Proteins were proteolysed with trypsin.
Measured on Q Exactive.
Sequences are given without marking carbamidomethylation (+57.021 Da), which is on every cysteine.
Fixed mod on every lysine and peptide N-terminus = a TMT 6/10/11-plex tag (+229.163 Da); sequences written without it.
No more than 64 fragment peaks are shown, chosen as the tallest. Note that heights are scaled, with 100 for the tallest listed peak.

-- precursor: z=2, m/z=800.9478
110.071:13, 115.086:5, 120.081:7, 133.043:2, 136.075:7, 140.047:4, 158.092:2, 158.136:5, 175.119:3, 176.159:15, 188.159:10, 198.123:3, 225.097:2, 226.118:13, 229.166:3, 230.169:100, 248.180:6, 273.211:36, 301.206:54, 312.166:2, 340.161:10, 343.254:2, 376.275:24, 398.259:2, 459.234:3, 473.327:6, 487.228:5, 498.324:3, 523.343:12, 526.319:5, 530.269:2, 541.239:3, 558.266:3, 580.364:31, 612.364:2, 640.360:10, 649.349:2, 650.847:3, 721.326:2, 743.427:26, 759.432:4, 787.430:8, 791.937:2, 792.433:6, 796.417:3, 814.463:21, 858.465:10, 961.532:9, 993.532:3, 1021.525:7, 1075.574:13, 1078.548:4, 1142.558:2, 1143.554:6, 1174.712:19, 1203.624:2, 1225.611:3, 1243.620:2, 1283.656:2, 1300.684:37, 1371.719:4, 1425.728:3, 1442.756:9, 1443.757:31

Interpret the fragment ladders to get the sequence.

Since the precursor at m/z 800.9478 has charge 2+, its neutral mass is 1599.881 Da.

From the C-terminus, the y series, with water plus one proton (19.018) as its origin:
y1 376.275: +357.257 = K(+229.16)
y2 523.343: +147.068 = F
y3 580.364: +57.021 = G
y4 743.427: +163.063 = Y
y5 814.463: +71.036 = A
y6 961.532: +147.069 = F
y7 1075.574: +114.042 = N
y8 1203.624: +128.050 = Q
y9 1300.684: +97.060 = P
Going from the last y ion to the whole peptide (MH+): 300.20 = A with the terminal +229.16

b series (read from the N-terminus; start 1.007, a proton):
b1 301.206: +300.199 = A with the terminal +229.16
b2 398.259: +97.053 = P
b3 526.319: +128.060 = Q
b4 640.360: +114.041 = N
b5 787.430: +147.070 = F
b6 858.465: +71.035 = A
b7 1021.525: +163.060 = Y
b8 1078.548: +57.023 = G
b9 1225.611: +147.063 = F
Beyond the last b ion, up to the whole peptide (MH+, less water): 357.27 = K(+229.16)

The assignment is APQNFAYGFK, and calculation gives its mass as 1599.882 Da.

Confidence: secure
Annotated peaks: {"376.275": "y1", "523.343": "y2", "580.364": "y3", "743.427": "y4", "814.463": "y5", "961.532": "y6", "1075.574": "y7", "1203.624": "y8", "1300.684": "y9", "650.847": "y9++", "301.206": "b1", "398.259": "b2", "526.319": "b3", "640.360": "b4", "787.430": "b5", "858.465": "b6", "1021.525": "b7", "1078.548": "b8", "1225.611": "b9", "1283.656": "y9-NH3", "273.211": "a1", "498.324": "a3", "612.364": "a4", "759.432": "a5", "993.532": "a7", "791.937": "precursor-H2O++", "792.433": "precursor-NH3++", "198.123": "internal-PQ-CO", "226.118": "internal-PQ", "340.161": "internal-PQN", "487.228": "internal-PQNF", "558.266": "internal-PQNFA", "721.326": "internal-PQNFAY", "120.081": "imm F", "136.075": "imm Y", "230.169": "cleaved tag"}